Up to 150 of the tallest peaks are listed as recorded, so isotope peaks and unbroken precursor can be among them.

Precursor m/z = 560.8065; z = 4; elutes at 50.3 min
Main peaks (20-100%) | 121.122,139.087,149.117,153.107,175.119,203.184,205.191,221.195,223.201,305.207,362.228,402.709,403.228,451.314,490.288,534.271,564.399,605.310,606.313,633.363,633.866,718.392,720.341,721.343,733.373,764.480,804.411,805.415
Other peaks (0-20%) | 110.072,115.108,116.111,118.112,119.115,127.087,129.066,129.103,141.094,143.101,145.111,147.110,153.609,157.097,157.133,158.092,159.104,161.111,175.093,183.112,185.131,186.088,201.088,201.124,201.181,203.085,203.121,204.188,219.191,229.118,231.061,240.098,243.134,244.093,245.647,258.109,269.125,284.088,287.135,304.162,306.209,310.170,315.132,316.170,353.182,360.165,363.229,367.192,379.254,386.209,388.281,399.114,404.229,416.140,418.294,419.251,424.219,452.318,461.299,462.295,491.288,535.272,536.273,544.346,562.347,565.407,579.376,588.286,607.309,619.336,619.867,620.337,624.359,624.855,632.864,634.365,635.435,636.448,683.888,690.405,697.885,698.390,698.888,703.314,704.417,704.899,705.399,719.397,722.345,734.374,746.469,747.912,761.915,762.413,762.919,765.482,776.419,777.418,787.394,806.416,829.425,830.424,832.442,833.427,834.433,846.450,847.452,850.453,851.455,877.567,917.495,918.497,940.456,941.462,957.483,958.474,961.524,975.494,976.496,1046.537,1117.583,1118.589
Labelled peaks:
  720.341 b4
  605.310 b3
  121.122 tag reporter
  175.119 y1
  718.392 y6
  534.271 y4
  633.363 b6++
  490.288 b2
  362.228 b1
  606.313 b3 iso1
  721.343 b4 iso1
  403.228 y3
  633.866 b6++ iso1
  118.112 tag reporter
  119.115 tag reporter
  846.450 y7
  116.111 tag reporter
  697.885 b7++
  761.915 b8++
  719.397 y6 iso1
  975.494 y8
  829.425 y7-NH3
  287.135 y2-NH3
  833.427 b5
  535.272 y4 iso1
  115.108 tag reporter
  847.452 y7 iso1
  304.162 y2
  762.413 b8++ iso1
  722.345 b4 iso2
  462.295 a2
  386.209 y3-NH3
  698.390 b7++ iso1
  976.496 y8 iso1
  634.365 b6++ iso2
  491.288 b2 iso1
  690.405 internal-K(itraq8)EQ
  703.314 b4-NH3
  158.092 y1-NH3
  830.424 y7-NH3 iso1
  536.273 y4 iso2
  834.433 b5 iso1
  958.474 y8-NH3
  588.286 b3-NH3
  957.483 y8-H2O
  404.229 y3 iso1
  762.919 b8++ iso2
  316.170 internal-LAM
  624.855 b6-NH3++
  363.229 b1 iso1
  624.359 b6-H2O++
  698.888 b7++ iso2
Candidate peptides:
1) (itraq8)-GQDDLK(itraq8)EQLAMVER, probability 99%
PTMs: an iTRAQ 8-plex tag on the N-terminus and an iTRAQ 8-plex tag on K6
Precursor error: -5.5 ppm
Intensity explained: 46%
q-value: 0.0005
Residues whose order the peaks leave open: L9-A10
Probably mixed in: (itraq8)-NAENAIEALK(itraq8)/3 at m/z 560.99, with y1 451.314, y2 564.399, b3 619.336, y3 635.435, b4 733.373, y4 764.480, b5 804.411, y5 877.567, b6 917.495, b7 1046.537

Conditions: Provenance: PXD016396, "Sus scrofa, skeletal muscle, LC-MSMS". The sample originates from Sus scrofa domesticus. The sample: run type: fraction series; strain: Duroc x Landrace x Large White crossbred; material: longissimus dorsi skeletal muscle; multiplexed diets: control (1.31% lysine), lysine deficiency (0.83% lysine), lysine rescue, pooled reference; fraction: 10. The digesting enzyme was trypsin. The measurements used Orbitrap Fusion as the mass spectrometer and HCD for fragmentation.